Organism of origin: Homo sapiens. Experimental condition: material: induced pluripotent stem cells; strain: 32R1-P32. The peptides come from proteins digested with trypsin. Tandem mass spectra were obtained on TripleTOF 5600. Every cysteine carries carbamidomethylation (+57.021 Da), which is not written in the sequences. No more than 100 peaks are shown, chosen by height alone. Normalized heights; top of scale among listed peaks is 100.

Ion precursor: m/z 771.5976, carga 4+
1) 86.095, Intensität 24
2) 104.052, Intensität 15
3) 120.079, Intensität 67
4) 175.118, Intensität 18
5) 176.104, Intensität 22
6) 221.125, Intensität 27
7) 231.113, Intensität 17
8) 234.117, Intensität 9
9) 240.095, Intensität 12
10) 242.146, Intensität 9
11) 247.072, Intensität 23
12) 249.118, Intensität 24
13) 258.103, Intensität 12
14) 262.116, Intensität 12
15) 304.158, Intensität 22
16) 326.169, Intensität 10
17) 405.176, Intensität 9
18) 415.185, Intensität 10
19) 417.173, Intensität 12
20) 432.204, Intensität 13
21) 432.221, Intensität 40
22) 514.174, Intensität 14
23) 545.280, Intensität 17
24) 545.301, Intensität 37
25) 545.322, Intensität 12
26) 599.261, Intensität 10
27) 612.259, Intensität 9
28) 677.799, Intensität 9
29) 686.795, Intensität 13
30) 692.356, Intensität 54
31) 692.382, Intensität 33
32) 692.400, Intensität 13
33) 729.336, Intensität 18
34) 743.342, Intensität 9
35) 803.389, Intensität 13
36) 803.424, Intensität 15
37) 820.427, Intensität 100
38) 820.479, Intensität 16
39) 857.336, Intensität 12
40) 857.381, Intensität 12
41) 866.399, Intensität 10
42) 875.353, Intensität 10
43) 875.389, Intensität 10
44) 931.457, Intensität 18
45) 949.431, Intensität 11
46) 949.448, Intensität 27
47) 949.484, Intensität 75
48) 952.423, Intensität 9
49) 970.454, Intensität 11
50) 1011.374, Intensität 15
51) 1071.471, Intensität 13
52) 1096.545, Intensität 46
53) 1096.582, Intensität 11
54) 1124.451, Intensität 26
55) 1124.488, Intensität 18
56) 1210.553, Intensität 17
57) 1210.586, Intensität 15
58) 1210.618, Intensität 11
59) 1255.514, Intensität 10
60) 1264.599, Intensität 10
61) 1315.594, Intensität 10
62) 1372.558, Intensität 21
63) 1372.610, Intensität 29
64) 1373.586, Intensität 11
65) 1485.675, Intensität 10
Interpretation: FTLDCTHPVEDGIMDAANFEQFLQER 0.90
Theoretical neutral mass: 3082.3801 Da
Intensity explained: 55%
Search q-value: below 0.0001
Order not fixed by the main ion series: F1-H7, P8-G12, M14-A17
Assignments:
175.118,y1
304.158,y2
432.221,y3
545.301,y4
692.382,y5
820.427,y6
949.484,y7
1096.545,y8
1210.586,y9
875.389,b7
1372.558,b12
686.795,b12^2
1485.675,b13
743.342,b13^2
803.389,y6-17
931.457,y7-18
1264.599,y10-17
231.113,b2-18
677.799,b12-18^2
857.381,b15-18^2
221.125,a2
326.169,int PVE
405.176,int FEQ
415.185,int EDGI
514.174,int DCTH
86.095,Imm-L/I
104.052,Imm-M
120.079,Imm-F